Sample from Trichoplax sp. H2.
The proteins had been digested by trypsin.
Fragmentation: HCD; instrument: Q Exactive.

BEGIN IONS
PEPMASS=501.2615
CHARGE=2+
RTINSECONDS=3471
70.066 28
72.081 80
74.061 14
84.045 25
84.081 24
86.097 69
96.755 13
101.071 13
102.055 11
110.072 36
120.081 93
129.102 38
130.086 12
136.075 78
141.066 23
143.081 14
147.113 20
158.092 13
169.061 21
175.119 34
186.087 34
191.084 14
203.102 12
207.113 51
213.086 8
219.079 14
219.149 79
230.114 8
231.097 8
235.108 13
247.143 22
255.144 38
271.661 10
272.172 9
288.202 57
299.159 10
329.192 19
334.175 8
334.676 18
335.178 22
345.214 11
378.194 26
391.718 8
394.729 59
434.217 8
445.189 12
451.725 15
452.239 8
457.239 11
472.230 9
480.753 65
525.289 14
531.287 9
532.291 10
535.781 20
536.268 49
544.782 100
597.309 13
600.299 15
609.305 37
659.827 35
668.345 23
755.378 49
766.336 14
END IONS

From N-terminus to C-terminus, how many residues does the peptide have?
It has 9 residues.

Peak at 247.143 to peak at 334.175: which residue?
They sit 87.032 apart, and that matches serine (S) (residue mass 87.032).

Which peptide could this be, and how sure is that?
VFSAGHDLR
Assignment confidence: 0.99
Alternative assignments: n/a

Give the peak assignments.
* 120.081 = imm. F
* 72.081 = imm. V
* 219.149 = a2
* 86.097 = imm. L/I
* 288.202 = y2
* 755.378 = y7
* 110.072 = imm. H
* 175.119 = y1
* 378.194 = y7++
* 668.345 = y6
* 247.143 = b2
* 334.676 = y6++
* 451.725 = y8++
* 597.309 = y5
* 158.092 = y1-NH3
* 299.159 = y5++
* 334.175 = b3

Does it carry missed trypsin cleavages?
None.

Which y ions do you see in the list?
y1, y2, y5, y6, y7 and y8.

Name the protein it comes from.
Enoyl-CoA hydratase domain-containing protein 3, mitochondrial (TRIADDRAFT_27938, B3S2A5, Trichoplax adhaerens), residues 64 to 72.

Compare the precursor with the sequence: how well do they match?
Theoretical m/z = 501.2618, thus error = -0.6 ppm.